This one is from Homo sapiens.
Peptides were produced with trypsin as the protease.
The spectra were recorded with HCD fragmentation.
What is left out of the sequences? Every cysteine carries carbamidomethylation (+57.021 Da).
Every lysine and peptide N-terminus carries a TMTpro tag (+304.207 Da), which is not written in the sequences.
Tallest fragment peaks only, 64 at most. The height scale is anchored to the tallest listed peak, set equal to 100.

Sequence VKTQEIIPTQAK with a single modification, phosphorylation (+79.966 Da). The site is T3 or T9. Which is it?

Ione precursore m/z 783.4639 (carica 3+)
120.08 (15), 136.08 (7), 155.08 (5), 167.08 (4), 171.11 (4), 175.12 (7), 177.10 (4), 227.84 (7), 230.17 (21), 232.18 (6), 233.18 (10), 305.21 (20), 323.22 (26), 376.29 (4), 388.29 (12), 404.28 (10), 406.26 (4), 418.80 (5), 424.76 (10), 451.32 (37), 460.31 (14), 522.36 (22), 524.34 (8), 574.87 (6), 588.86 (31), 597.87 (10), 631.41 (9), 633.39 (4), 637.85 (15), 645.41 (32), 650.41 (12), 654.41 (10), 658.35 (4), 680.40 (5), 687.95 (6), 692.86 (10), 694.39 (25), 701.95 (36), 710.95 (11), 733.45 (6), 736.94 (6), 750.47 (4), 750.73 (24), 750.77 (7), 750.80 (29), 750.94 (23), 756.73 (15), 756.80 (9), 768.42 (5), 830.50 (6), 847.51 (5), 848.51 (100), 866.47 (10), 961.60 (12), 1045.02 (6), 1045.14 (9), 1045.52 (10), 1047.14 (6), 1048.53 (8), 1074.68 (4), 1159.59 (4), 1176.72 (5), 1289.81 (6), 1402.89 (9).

T3 carries the modification: VKT(+79.97)QEIIPTQAK. Ion evidence (b6²⁺ at 694.39, b7²⁺ at 750.94 and y5 at 848.51) fits T3, not T9.

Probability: 99%
Annotated peaks: 451.32 is y1; 522.36 is y2; 650.41 is y3; 848.51 is y5; 424.76 is y5²⁺; 961.60 is y6; 1074.68 is y7; 404.28 is b1; 418.80 is b2²⁺; 637.85 is b5²⁺; 694.39 is b6²⁺; 750.94 is b7²⁺; 633.39 is y3-NH3; 733.45 is y4-H2O; 830.50 is y5-H2O; 460.31 is b3-H3PO4²⁺; 524.34 is b4-H3PO4²⁺; 1176.72 is b5-H3PO4; 588.86 is b5-H3PO4²⁺; 1289.81 is b6-H3PO4; 645.41 is b6-H3PO4²⁺; 1402.89 is b7-H3PO4; 701.95 is b7-H3PO4²⁺; 750.47 is b8-H3PO4²⁺; 376.29 is a1; 750.80 is p-H3PO4³⁺; 305.21 is cleaved tag